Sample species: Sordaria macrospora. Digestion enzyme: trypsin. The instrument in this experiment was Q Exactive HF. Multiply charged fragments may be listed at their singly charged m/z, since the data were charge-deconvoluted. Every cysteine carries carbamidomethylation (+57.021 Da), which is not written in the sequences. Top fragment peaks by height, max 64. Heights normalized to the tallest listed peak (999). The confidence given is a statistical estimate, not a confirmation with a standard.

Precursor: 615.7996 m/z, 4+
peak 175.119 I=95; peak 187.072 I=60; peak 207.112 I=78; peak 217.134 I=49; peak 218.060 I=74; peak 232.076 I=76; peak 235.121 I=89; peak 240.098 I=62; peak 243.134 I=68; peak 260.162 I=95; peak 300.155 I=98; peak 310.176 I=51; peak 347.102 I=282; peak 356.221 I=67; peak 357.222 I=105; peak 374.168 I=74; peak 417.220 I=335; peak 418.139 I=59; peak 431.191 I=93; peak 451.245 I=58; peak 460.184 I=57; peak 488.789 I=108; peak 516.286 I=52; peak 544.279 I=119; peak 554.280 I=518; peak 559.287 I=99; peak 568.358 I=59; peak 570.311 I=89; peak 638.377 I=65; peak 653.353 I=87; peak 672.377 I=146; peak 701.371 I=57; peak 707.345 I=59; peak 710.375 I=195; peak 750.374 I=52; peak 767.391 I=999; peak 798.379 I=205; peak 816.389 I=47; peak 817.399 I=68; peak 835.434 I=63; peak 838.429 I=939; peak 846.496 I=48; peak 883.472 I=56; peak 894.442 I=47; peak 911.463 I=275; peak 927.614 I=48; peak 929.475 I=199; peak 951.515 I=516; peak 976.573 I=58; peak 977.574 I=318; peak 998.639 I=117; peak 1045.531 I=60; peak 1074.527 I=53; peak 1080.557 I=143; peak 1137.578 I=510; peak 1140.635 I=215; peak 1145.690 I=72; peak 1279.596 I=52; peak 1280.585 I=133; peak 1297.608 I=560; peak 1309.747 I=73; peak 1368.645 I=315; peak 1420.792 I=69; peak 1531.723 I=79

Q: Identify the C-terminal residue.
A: Arginine, R.

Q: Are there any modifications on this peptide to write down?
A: Negative.

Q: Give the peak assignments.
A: 175.119 [y1 +R] | 417.220 [y4 +GAN] | 554.280 [y5 +H] | 653.353 [y6 +V] | 710.375 [y7 +G] | 767.391 [y8 +G] | 838.429 [y9 +A] | 951.515 [y10 +L] | 1080.557 [y11 +E] | 1137.578 [y12 +G] | 1297.608 [y13 +C] | 1368.645 [y14 +A] | 1531.723 [y15 +Y] | 816.389 [b7] | 929.475 [b8 +L] | 1279.596 [y13-H2O] | 1280.585 [y13-NH3] | 240.098 [b2-H2O] | 798.379 [b7-H2O] | 911.463 [b8-H2O] | 1074.527 [b9-H2O] | 187.072 [internal EG] | 218.060 [internal CG] | 232.076 [internal AC] | 243.134 [internal EL] | 300.155 [internal EGL] | 347.102 [internal CGE] | 418.139 [internal ACGE] | 431.191 [internal PFEG] | 460.184 [internal CGEL] | 544.279 [internal PFEGL] | 707.345 [internal PFEGLY]

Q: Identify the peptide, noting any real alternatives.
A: EQKPFEGLYACGELAGGVHGANR
Probability correct: 99%

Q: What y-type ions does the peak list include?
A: y1, y4, y5, y6, y7, y8, y9, y10, y11, y12, y13, y14 and y15.

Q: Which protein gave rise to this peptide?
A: fumarate reductase (NADH) (SMACR_05782, A0A8S8ZKZ3), residues 417 to 439.

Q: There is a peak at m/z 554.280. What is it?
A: m/z 554.280 is identified as y5, representing the last 5 residues (HGANR), charge 1+.

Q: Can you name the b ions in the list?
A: b7 and b8.